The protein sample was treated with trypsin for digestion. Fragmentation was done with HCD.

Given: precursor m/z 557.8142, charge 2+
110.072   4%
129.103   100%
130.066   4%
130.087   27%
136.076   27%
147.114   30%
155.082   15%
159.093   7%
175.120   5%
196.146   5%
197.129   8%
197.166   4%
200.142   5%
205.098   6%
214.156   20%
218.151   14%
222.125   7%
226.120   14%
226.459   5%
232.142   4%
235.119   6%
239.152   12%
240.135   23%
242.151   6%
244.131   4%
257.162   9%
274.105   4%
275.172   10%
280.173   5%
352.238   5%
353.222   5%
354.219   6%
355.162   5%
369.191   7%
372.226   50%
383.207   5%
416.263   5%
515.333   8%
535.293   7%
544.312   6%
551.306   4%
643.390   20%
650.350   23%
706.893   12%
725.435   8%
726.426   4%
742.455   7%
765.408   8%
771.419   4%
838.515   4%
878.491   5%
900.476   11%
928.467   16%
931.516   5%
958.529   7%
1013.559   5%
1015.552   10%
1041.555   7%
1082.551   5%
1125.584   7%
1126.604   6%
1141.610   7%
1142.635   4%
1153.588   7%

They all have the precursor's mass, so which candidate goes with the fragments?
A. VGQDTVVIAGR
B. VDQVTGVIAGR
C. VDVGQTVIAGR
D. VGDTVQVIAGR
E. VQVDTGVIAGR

Option D: VGDTVQVIAGR. Matched fragment ions of the b and y series: 6 for A, 5 for B, 5 for C, 8 for D and 5 for E.

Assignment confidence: secure
Peak assignments: 175.120 = y1, 232.142 = y2, 416.263 = y4, 515.333 = y5, 643.390 = y6, 742.455 = y7, 958.529 = y9, 1015.552 = y10, 725.435 = y7-NH3, 355.162 = b4-H2O, 129.103 = a2, 244.131 = a3, 242.151 = int(IAG), 274.105 = int(GDT)